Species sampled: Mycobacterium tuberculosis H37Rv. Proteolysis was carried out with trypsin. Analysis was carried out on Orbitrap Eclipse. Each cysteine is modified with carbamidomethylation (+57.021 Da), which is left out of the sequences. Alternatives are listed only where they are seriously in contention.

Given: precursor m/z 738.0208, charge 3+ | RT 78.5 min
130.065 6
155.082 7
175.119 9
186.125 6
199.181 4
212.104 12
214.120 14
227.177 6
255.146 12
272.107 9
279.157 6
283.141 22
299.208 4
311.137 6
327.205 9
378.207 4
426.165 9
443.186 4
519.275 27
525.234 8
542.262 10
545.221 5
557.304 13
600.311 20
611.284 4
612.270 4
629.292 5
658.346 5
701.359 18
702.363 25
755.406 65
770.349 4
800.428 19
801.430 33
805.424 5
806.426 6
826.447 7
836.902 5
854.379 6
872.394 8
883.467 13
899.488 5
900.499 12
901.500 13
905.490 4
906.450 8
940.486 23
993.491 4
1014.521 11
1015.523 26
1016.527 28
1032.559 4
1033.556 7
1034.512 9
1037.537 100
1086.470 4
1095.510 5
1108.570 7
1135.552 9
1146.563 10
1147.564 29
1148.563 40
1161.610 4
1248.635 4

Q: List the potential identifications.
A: QAQDVSWGMTAPGGAPTPVADR (99%)

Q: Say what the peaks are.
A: {"155.082": "PG internal", "175.119": "y1", "212.104": "PGG internal", "279.157": "y5++", "283.141": "APGG internal", "311.137": "b3-NH3", "378.207": "y7++", "426.165": "b4-NH3", "443.186": "b4", "519.275": "y11++", "525.234": "b5-NH3", "542.262": "b5", "557.304": "y5", "611.284": "b6-H2O", "612.270": "b6-NH3", "629.292": "b6", "658.346": "y6", "755.406": "y7", "826.447": "y8", "854.379": "b8-H2O", "872.394": "b8", "883.467": "y9", "940.486": "y10", "1037.537": "y11", "1086.470": "b10-H2O", "1108.570": "y12"}

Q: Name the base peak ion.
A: mz=1037.537; ion=y11; description=the last 11 residues (PGGAPTPVADR), charge 1+